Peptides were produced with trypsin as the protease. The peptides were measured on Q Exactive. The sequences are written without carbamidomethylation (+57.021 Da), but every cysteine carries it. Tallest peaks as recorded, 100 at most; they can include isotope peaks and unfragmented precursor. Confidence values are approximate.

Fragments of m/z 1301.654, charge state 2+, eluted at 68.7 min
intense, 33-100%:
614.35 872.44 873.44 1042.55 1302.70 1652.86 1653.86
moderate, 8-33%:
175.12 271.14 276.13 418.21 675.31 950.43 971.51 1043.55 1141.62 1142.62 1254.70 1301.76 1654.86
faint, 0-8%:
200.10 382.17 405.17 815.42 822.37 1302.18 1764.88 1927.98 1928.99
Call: GAAAFQEFQPDWIVAVGGGSPIDAAK
Posterior probability: 99%
Modifications: none | Chemical formula: C119H176N30O36 | Intensity explained: 83% | Backbone bonds with an ion: 13 of 25 | Order not shown by the fragments: G1-A3, Q6-E7, P10-W12, G18-S20, P21-K26
Peak identities:
200.10 → b_3
271.14 → b_4
276.13 → int. FQ
405.17 → int. FQE
418.21 → b_5
614.35 → y_6
675.31 → b_7
815.42 → y_9
822.37 → b_8
872.44 → y_10
873.44 → y_10 M+1
950.43 → b_9
971.51 → y_11
1042.55 → y_12
1043.55 → y_12 M+1
1141.62 → y_13
1142.62 → y_13 M+1
1254.70 → y_14
1652.86 → y_17
1653.86 → y_17 M+1
1654.86 → y_17 M+2
1927.98 → y_19